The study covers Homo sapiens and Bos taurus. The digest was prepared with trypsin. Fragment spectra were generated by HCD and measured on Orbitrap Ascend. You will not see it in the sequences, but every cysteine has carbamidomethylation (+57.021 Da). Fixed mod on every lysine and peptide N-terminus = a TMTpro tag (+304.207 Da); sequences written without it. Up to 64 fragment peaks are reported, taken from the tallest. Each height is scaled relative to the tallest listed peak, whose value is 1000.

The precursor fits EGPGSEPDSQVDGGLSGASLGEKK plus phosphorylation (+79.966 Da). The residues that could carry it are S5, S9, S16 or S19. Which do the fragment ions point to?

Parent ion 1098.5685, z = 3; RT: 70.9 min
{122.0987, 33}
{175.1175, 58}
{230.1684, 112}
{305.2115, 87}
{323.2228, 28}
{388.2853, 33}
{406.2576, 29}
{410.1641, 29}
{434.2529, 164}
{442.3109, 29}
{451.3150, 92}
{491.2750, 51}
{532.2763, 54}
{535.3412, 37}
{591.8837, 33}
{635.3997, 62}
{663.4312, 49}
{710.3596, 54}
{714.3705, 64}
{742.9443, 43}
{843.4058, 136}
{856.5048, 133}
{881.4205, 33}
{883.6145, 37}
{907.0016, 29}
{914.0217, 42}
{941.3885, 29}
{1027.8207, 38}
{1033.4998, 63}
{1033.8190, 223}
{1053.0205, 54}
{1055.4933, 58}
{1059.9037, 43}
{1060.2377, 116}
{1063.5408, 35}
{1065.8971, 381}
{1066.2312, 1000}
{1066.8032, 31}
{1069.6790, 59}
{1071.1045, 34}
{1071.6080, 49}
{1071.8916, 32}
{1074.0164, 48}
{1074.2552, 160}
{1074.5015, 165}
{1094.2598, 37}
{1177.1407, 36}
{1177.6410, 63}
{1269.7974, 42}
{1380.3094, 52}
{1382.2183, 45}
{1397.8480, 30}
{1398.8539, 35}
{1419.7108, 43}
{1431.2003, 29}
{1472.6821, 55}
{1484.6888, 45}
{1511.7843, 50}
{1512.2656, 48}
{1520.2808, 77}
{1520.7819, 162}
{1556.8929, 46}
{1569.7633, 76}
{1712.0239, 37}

Supporting ion data: b6 at 941.3885, y16^2 at 1071.1045 and y18^2 at 1177.1407. Fit: S5, not S9. S5 accounts for y9^2 at 742.9443, y12^2 at 856.5048 and y13^2 at 914.0217, which S16 cannot do. Judged by y6^2 at 635.3997, y9^2 at 742.9443 and y12^2 at 856.5048, the fit is to S5 and not to S19. It sits on S5: EGPGS[+79.9663]EPDSQVDGGLSGASLGEKK.

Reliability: 90%
Labelled peaks: p-98^3+i (1066.2312), p-98^3 (1065.8971), b1 (434.2529), b6-98 (843.4058), y12^2 (856.5048), y1 (451.3150), intact tag (305.2115), b5-98 (714.3705), y18^2+i (1177.6410), y6^2 (635.3997), y4 (1069.6790), b8-98 (1055.4933), b2 (491.2750), y16^2+i (1071.6080), y9^2 (742.9443), y6 (1269.7974), y13^2 (914.0217), y2 (883.6145), y4^2 (535.3412), y12 (1712.0239), y18^2 (1177.1407), y8+i (1398.8539), y16^2 (1071.1045), y5^2 (591.8837), y8 (1397.8480), y2^2 (442.3109), b6 (941.3885), a1 (406.2576)